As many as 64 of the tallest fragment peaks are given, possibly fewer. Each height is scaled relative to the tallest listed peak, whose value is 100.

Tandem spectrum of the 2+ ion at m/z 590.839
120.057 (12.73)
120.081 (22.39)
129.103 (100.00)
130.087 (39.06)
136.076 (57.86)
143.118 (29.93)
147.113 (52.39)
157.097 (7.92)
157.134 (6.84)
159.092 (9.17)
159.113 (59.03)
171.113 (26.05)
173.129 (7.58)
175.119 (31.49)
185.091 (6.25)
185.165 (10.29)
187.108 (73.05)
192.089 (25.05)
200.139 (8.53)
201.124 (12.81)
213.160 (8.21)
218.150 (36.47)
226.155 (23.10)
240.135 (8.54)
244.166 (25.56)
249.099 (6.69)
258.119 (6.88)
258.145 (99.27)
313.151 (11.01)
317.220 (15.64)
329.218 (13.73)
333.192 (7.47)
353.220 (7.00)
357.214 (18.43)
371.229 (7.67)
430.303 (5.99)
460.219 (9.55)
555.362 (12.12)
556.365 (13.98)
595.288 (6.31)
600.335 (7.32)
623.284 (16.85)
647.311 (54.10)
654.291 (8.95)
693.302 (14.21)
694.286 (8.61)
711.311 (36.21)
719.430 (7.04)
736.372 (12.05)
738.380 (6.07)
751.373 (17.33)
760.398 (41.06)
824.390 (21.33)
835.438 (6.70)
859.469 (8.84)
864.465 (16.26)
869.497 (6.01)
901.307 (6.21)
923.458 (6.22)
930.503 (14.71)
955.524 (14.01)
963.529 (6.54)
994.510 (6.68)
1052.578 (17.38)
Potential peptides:
  KPSGAFYIVAK | confident, 99%
Modified residues: none | Formula: C57H89N13O14 | Calculated mass: 1179.6652 Da | Precursor neutral mass: 1179.663 Da | Order not fixed by the main ion series: S3-Y7
What each peak is:
129.103: y1-H2O
136.076: imm(Y)
147.113: y1
130.087: y1-NH3
218.150: y2
226.155: b2
120.081: imm(F)
1052.578: y10
751.373: b7
623.284: int. PSGAFY
864.465: b8
317.220: y3
955.524: y9
201.124: y2-NH3
313.151: int. PSGA
460.219: int. PSGAF
200.139: y2-H2O
963.529: b9
430.303: y4

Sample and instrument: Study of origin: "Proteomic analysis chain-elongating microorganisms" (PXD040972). Conditions of this sample: organism: Clostridium kluyveri-dominated enrichment culture; material: cell pellet; medium: mineral medium. Protease: trypsin. Acquisition details: instrument Q Exactive, fragmentation HCD.